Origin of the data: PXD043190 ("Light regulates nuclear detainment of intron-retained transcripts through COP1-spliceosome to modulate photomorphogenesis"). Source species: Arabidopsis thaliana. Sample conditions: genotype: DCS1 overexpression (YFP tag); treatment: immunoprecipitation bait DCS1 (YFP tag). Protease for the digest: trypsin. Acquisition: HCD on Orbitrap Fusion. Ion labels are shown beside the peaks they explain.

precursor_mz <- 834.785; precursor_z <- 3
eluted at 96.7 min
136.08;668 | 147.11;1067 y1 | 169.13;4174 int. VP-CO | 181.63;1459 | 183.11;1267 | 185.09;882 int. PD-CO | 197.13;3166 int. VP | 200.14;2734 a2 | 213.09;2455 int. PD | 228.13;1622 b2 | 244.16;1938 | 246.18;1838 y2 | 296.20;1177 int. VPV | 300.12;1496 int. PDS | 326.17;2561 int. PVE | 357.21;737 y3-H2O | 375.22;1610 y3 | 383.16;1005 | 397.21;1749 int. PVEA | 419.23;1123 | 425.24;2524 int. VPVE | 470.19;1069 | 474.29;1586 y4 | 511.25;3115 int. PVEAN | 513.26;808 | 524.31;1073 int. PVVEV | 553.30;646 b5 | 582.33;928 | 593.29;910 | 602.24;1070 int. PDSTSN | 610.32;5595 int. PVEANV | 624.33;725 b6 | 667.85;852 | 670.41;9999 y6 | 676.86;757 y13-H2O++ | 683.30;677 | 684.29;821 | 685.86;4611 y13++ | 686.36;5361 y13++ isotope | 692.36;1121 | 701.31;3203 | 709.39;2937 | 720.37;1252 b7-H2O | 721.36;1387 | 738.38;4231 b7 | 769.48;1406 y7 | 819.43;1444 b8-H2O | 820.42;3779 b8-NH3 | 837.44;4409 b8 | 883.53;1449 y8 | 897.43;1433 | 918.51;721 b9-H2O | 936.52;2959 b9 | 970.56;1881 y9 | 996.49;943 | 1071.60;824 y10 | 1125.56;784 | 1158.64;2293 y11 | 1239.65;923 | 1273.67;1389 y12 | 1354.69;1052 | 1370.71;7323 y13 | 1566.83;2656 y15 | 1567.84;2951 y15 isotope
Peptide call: QVPVEANVVPVPDSTSNVPVVEVK (99%)
Modified residues: none
Molecular formula: C111H184N28O37
Backbone bonds with an ion: 18 of 23
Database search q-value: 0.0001
Precursor neutral mass: 2501.333 Da
Termini: one end was not made by the enzyme
Residues whose order the peaks leave open: Q1-V2, P3-E5, P10-V11, P19-V20